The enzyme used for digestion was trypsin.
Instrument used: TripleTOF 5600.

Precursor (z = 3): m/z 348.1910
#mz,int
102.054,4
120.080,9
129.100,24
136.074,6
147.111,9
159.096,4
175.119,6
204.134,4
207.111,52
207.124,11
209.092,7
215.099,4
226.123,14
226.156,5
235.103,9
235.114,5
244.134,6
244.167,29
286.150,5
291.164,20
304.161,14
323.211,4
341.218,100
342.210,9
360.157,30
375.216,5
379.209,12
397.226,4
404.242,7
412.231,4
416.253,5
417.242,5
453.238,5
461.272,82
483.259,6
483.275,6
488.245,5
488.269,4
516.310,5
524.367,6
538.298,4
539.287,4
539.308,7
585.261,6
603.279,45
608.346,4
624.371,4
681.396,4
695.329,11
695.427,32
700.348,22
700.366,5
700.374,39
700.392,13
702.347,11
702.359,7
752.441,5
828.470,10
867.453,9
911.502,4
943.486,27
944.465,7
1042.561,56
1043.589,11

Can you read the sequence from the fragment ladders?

Precursor record: m/z 348.1910 | charge 3+ | neutral mass 1041.551 Da.

Reading the y ions from the C-terminus, with water plus a proton (19.018) as the start:
y1 147.111: +128.093 = K
y2 244.167: +97.056 = P
y3 341.218: +97.051 = P
y 700.366: +359.148 = an unassigned stretch
y 828.470: +128.104 = K
y 943.486: +115.016 = D
Interval from the last y ion to the full peptide (MH+): 99.07 = V

We read the b series from the N-terminus, starting from a proton (1.007):
b2 215.099: +214.092 = a gap that may be D + V (this step gives no order)
b 702.347: +487.248 = an unassigned stretch
Delta (MH+ - H2O - last b): 322.20 = an unassigned stretch

Putting the steps together: VDK[359.148 Da]PPK. This is not a full sequence.

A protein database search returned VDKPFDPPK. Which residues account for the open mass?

Gap 359.148 -> PFD (359.148)
The whole peptide comes to 1041.549 Da, against 1041.551 measured.

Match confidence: 0.99
Fragment matches: 147.111 y1; 244.167 y2; 341.218 y3; 700.366 y6; 828.470 y7; 943.486 y8; 215.099 b2; 702.347 b6; 226.156 y2-H2O; 1042.561 prec; 360.157 PFD internal; 120.080 imm. F